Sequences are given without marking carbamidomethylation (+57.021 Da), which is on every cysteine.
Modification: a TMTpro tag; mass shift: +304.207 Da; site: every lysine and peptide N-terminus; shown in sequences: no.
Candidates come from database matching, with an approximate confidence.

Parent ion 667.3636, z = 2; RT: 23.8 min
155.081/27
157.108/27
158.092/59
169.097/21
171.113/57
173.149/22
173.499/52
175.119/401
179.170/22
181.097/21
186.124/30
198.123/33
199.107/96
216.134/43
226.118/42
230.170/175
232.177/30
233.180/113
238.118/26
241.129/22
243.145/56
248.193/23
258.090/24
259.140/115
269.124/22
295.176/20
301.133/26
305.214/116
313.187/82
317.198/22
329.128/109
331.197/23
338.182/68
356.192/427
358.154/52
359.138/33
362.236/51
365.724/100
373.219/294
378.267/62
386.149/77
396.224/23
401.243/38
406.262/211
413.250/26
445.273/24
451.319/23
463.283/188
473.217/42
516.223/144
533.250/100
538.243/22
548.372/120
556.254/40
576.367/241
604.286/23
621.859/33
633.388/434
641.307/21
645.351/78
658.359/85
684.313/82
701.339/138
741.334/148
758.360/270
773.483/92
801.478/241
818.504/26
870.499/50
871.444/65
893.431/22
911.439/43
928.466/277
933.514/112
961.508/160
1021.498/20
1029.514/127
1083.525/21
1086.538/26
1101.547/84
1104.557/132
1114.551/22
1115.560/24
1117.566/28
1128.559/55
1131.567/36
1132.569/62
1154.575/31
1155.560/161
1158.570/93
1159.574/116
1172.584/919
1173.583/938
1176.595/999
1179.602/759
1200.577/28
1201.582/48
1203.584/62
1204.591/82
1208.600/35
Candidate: GTLGPM[+15.9949]GAPGR (very high)
Calculated mass: 1332.7145 Da; Matched intensity: 22%; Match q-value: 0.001; Residues the ladder does not order: M6-G10
Peak labels:
mz,ion
175.119,y1
604.286,y6
701.339,y7
758.360,y8
871.444,y9
362.236,b1
463.283,b2
576.367,b3
633.388,b4
157.108,y1-H2O
158.092,y1-NH3
684.313,y7-NH3
741.334,y8-NH3
445.273,b2-H2O
870.499,b7-CH4SO
548.372,a3
658.359,p-H2O++
305.214,intact tag

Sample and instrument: Source organism: Rattus norvegicus. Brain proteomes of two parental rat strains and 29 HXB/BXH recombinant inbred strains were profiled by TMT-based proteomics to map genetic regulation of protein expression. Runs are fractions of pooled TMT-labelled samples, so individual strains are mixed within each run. Conditions of this sample: material: whole brain. Digestion: trypsin. Data were collected with HCD fragmentation on Orbitrap Fusion.